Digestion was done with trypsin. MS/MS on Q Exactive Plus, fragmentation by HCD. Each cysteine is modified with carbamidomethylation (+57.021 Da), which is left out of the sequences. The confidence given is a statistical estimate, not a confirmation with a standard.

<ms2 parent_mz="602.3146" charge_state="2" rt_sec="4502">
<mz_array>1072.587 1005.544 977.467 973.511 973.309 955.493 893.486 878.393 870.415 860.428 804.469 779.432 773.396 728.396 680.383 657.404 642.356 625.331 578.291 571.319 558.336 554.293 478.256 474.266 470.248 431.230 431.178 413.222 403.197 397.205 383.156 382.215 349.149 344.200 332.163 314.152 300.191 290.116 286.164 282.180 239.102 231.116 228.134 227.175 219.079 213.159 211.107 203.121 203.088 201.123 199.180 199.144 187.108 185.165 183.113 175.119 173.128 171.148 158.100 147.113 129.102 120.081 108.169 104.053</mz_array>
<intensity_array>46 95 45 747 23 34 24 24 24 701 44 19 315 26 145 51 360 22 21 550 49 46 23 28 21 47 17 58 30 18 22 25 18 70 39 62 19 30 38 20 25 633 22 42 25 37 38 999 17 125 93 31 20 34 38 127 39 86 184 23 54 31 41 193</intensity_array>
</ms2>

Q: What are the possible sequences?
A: MVLSMAPGLER (99%)

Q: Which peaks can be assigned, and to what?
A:
203.12 → a2
973.51 → y9
860.43 → y8
231.12 → b2
571.32 → y5
642.36 → y6
773.40 → y7
104.05 → imm(M)
175.12 → y1
201.12 → int(LS)
344.20 → b3
314.15 → int(LSM-H2O)
413.22 → b4-H2O
431.23 → b4
554.29 → y5-NH3
1072.59 → y10
173.13 → int(LS-CO)
332.16 → int(LSM)
183.11 → int(LS-H2O)
286.16 → y5++
213.16 → int(VL)
185.17 → int(VL-CO)
955.49 → y9-H2O
290.12 → int(SMA)
403.20 → int(LSMA)
474.27 → y4
219.08 → int(SM)
478.26 → y9-H2O++
625.33 → y6-NH3
282.18 → int(VLS-H2O)
300.19 → int(VLS)
397.21 → int(PGLE)

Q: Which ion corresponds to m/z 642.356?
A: m/z 642.356 = y6; the last 6 residues (APGLER), charge 1+.

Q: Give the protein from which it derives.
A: sulfate adenylyltransferase (AXG93_2767s1070, A0A176VUX1), residues 409 to 419.

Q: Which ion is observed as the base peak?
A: The signal at m/z 203.121 is annotated a2: the first 2 residues (MV), charge 1+, minus CO.

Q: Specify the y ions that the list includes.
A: y1, y4, y5, y6, y7, y8, y9 and y10.